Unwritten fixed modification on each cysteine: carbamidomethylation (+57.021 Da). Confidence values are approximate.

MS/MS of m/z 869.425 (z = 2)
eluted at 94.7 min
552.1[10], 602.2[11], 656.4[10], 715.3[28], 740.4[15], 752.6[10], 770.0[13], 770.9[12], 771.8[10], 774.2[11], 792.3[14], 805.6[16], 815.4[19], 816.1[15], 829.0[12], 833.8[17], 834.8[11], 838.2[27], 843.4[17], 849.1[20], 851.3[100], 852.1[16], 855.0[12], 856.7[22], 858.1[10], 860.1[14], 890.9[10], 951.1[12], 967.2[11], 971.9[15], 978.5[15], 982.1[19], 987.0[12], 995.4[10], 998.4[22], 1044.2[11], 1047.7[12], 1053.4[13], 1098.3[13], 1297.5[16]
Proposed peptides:
* NLGGVSIVDLSMDDFR (confidence 90%)
PTMs: none
Molecular formula: C74H120N20O26S
Matched intensity: 16%
Backbone bonds with an ion: 4 of 15
Residues the ladder does not order: N1-V5, S6-V8, D9-L10, S11-M12, D13-R16
Assignments: 552.1 is y4 | 740.4 is b8 | 770.0 is y6 | 838.2 is b9-NH3 | 998.4 is y8 | 1297.5 is y11

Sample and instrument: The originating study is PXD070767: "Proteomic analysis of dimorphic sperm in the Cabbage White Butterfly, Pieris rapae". Taxon: Pieris rapae rapae. Sperm from ejaculatory duct separated by panning in PBS with protease inhibitor, pelleted; tryptic peptides on 50 cm PepMap C18, 240 min gradient, Orbitrap Fusion Lumos DDA positive mode, CID MS2; label-free quantification in Proteome Discoverer 2.4. Sample conditions: health: wild-caught adult male. Peptides were generated by digestion with trypsin. The peptide ions were fragmented by CID; the mass spectrometer was Orbitrap Fusion Lumos. Fragment masses are of low resolution, good to about 0.5 m/z.